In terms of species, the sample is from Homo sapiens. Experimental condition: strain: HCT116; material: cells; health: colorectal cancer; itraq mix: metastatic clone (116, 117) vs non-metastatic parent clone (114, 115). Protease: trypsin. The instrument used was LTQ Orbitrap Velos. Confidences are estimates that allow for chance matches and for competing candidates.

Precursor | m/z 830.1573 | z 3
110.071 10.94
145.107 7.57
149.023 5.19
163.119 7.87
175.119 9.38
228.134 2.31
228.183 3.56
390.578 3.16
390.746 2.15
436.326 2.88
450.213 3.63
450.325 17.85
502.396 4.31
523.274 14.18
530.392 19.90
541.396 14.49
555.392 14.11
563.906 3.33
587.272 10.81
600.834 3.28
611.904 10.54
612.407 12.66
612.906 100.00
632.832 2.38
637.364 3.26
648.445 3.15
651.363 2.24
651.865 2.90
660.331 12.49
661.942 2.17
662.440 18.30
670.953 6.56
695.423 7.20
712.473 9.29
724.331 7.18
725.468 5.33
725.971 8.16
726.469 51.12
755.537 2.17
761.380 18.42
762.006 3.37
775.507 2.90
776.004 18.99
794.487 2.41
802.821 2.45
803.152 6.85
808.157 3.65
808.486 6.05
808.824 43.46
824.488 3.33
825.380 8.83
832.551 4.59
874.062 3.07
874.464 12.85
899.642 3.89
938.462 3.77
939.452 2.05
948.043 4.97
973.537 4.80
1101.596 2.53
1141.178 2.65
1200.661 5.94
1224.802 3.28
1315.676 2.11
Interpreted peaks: y1 +R (175.12), y3 +M(ox)Q (450.21), y4 +H (587.27), y5 +H (724.33), y6 +T (825.38), y7 +I (938.46), y10 2+ +VQV (632.83), b2 +(itraq4)-LK(itraq4) (530.39), b4 +PK(itraq4) (899.64), b4 2+ (450.33), b6 2+ +PI (555.39), b7 +D (1224.80), b7 2+ (612.91), b8 2+ +V (662.44), b9 2+ +Q (726.47), b10 2+ +V (776.00), b11 2+ +I (832.55), y4-CH4SO (523.27), y5-CH4SO (660.33), y6-CH4SO (761.38), y7-CH4SO (874.46), y8-CH4SO (973.54), y9-CH4SO (1101.60), y10-CH4SO (1200.66), y10-CH4SO 2+ (600.83), b12-H2O 2+ (874.06), a2 (502.40), parent-CH4SO 3+ (808.82), parent-NH3 3+ (824.49), VQ internal (228.13), PK(itraq4)PID internal (695.42), PK(itraq4)PIDV internal (794.49), H immonium (110.07)
Peptide matches:
  (itraq4)-LK(itraq4)PK(itraq4)PIDVQVITHHM(ox)QR (confidence 99%)
Modifications: an iTRAQ 4-plex tag on the N-terminus, an iTRAQ 4-plex tag on K2, an iTRAQ 4-plex tag on K4 and oxidation on M15
Monoisotopic mass: 2487.4473 Da
Precursor mass error: +1.1 ppm
Matched intensity: 74%
Backbone bonds with an ion: 12 of 16
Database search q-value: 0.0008